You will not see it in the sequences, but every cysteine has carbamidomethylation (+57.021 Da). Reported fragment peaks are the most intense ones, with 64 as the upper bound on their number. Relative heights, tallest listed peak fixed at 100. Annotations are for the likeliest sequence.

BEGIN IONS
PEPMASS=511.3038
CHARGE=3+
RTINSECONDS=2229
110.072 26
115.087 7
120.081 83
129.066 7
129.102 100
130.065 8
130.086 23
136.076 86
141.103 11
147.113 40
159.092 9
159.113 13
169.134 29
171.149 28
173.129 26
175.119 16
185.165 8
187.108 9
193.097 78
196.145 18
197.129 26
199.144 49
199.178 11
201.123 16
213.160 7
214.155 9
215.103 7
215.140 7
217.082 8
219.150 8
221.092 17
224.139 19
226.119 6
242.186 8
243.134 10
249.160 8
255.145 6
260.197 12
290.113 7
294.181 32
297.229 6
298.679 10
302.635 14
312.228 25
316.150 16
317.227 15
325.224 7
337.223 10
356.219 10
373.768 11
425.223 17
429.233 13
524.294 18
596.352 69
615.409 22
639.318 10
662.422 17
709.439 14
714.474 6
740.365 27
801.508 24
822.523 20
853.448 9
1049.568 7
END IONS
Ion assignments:
Imm-F	120.081
y1-H2O	129.102
y1-NH3	130.086
y1	147.113
a2	214.155
b2-H2O	224.139
y2	294.181
internal-TDV	316.150
internal-KPV	325.224
b3-H2O	337.223
y3	425.223
internal-VITD	429.233
y4	524.294
y5	639.318
b6-NH3	662.422
y6	740.365
y7	853.448
y9	1049.568
Interpretation: QLLKPVITDVMFK
Probability: 99%
Mods: none | Calculated monoisotopic mass: 1530.8844 Da | Mass error: +3.4 ppm | Explained intensity: 35% | Backbone bonds with an ion: 8 of 12 | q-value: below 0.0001 | From protein: Protein tyrosine phosphatase type IVA 3 (EmuJ_000716100, A0A068Y8P0) | Observed mass: 1530.890 Da | Order taken from the database: Q1-K4, P5-V6

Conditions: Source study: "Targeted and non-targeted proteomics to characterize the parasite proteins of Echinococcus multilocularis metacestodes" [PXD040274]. Sample source (organism): Echinococcus multilocularis. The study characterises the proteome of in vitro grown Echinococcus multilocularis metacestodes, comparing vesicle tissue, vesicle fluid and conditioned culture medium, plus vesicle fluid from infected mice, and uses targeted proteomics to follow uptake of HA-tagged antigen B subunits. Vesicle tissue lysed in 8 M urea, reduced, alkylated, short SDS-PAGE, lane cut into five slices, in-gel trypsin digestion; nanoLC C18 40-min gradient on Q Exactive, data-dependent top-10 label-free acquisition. Digestion of the proteins employed trypsin. Method used for fragmentation: HCD.